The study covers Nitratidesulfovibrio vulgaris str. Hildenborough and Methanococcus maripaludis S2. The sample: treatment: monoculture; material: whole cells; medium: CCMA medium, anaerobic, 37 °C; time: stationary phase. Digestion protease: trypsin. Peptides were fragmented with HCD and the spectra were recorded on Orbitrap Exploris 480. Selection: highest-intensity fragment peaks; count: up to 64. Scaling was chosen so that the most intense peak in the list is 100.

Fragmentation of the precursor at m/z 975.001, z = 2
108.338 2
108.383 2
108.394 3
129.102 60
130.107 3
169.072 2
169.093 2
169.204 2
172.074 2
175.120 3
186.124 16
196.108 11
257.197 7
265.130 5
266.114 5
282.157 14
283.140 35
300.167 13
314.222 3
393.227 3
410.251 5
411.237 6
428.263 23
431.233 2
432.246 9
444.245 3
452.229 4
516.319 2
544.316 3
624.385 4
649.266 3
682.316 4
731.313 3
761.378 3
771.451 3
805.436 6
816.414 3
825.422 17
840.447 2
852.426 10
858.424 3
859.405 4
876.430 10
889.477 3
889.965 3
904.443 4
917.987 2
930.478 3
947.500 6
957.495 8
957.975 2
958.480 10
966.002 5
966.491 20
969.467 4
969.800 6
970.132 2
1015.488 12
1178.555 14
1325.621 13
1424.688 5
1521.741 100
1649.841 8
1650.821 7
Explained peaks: y(1) (175.120), y(3) (452.229), y(5) (682.316), y(7) (852.426), y(8) (1015.488), y(9) (1178.555), y(10) (1325.621), y(11) (1424.688), y(12) (1521.741), y(12)++ (761.378), y(13) (1649.841), y(13)++ (825.422), y(14)++ (889.477), y(15)++ (917.987), b(2) (172.074), b(3) (300.167), b(4) (428.263), b(6) (624.385), b(7) (771.451), y(13)-H2O++ (816.414), b(3)-H2O (282.157), b(3)-NH3 (283.140), b(4)-H2O (410.251), b(4)-NH3 (411.237), precursor-H2O++ (966.002), precursor-NH3++ (966.491), GK internal (186.124), KK internal (257.197), GKK internal (314.222)
Potential peptides:
1. NGKKPVFYYGLTENYR, probability 0.99
Theoretical neutral mass: 1947.9843 Da
Observed mass: 1947.987 Da
Stretches of unproven order: G10-L11, T12-E13, N14-Y15